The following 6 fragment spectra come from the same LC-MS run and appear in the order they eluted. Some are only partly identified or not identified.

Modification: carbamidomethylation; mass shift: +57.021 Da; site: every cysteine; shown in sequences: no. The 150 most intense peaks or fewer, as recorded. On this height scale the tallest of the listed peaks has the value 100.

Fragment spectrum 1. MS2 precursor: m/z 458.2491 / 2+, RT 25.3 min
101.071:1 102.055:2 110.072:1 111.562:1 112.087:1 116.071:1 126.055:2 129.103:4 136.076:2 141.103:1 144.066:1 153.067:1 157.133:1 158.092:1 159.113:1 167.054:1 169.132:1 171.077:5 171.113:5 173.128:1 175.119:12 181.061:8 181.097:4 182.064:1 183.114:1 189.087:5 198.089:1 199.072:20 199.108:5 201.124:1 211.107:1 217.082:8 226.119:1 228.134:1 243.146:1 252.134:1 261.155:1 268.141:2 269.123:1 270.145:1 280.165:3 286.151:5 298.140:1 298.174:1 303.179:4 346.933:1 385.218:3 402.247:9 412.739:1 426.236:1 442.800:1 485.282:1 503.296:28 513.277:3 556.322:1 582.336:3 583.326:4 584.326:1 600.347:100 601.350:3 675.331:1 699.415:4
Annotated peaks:
175.119,y1 +R
303.179,y2 +Q
402.247,y3 +V
503.296,y4 +T
600.347,y5 +P
699.415,y6 +V
217.082,b2 +ES
158.092,y1-NH3
286.151,y2-NH3
385.218,y3-NH3
485.282,y4-H2O
243.146,y4-H2O++
582.336,y5-H2O
583.326,y5-NH3
199.072,b2-H2O
298.140,b3-H2O
102.055,a1
189.087,a2
171.113,int(PT-CO)
173.128,int(TV-CO)
181.097,int(PT-H2O)
183.114,int(TV-H2O)
199.108,int(PT)
201.124,int(TV)
228.134,int(VQ)
280.165,int(VPT-H2O)
298.174,int(VPT)
426.236,int(PTVQ)
101.071,imm. Q
112.087,imm. R-NH3
584.326,y5-NH3 M+1
601.350,y5 M+1
Putative IDs:
1. ESVPTVQR (99%)
PTMs: none

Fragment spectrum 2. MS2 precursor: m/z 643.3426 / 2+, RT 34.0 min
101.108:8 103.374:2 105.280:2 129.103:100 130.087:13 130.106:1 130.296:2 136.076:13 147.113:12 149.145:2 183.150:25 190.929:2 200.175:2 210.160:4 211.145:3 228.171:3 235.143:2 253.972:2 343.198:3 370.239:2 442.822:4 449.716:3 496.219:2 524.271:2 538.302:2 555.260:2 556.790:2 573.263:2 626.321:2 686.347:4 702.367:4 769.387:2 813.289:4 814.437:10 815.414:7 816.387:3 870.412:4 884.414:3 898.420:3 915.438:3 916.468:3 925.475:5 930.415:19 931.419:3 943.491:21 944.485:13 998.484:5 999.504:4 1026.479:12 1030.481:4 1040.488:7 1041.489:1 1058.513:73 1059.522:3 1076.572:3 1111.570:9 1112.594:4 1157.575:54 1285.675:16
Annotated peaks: -
Putative IDs: not identified

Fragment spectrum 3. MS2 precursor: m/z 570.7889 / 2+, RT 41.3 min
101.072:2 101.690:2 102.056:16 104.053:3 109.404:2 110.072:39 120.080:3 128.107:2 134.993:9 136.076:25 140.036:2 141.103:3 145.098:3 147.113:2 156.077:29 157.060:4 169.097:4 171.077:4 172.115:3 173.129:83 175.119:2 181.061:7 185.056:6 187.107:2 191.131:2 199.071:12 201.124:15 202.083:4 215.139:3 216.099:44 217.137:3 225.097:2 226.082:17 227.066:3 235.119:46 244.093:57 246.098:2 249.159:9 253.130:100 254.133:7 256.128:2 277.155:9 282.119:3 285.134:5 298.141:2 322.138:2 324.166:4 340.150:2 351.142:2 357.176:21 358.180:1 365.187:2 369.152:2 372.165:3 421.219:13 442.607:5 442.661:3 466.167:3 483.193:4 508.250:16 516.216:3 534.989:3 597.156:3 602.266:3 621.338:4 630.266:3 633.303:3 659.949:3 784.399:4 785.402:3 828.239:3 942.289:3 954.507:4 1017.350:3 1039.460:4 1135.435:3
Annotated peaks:
156.077,y1 +H
253.130,y2 +P
324.166,y3 +A
421.219,y4 +P
508.250,y5 +S
621.338,y6 +L
784.399,y7 +Y
244.093,b2 +NE
357.176,b3 +I
235.119,y2-H2O
226.082,b2-H2O
227.066,b2-NH3
340.150,b3-NH3
216.099,a2
141.103,int(PA-CO)
169.097,int(PA)
173.129,int(LS-CO)
201.124,int(LS)
249.159,int(IY-CO)
256.128,int(SPA)
277.155,int(IY)
102.056,imm. E
110.072,imm. H
136.076,imm. Y
254.133,y2 M+1
358.180,b3 M+1
785.402,y7 M+1
Putative IDs:
1. NEIYLSPAPH (99%)
PTMs: none

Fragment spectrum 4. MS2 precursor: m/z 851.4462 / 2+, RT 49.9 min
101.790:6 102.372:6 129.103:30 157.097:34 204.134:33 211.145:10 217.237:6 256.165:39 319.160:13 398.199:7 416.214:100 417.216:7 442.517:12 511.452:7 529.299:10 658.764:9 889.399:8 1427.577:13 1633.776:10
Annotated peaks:
204.134,y2 +GK
319.160,y3 +D
416.214,y4 +P
529.299,y5 +L
157.097,b2 +GV
256.165,b3 +V
398.199,y4-H2O
129.103,a2
211.145,int(LP)
417.216,y4 M+1
Putative IDs:
1. GVVVNQYNEGLLPDGK (90%)
PTMs: none

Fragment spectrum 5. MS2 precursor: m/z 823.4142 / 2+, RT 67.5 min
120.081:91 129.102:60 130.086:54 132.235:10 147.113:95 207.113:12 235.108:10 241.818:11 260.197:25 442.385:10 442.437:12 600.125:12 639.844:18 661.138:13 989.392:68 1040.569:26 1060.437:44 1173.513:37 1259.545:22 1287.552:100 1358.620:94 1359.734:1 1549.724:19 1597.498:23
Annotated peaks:
147.113,y1 +K
260.197,y2 +I
1040.569,y9
235.108,b2 +FS
989.392,b8
1060.437,b9 +A
1173.513,b10 +I
1287.552,b11 +N
129.102,y1-H2O
130.086,y1-NH3
639.844,y11-H2O++
207.113,a2
120.081,imm. F
Putative IDs:
1. FSDQQFVDAINVIK plus a sodium ion in place of a proton (+21.982 Da), site not determined (90%)

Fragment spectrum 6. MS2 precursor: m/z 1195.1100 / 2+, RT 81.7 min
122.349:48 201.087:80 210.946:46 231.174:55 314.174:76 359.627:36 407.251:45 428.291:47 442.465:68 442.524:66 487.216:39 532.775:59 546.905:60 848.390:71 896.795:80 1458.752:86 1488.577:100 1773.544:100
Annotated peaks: -
Putative IDs: no confident match

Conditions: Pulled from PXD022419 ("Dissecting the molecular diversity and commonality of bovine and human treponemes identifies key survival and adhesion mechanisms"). Sample details: material: cell pellet. The digestion used trypsin. The spectra were recorded on Q Exactive.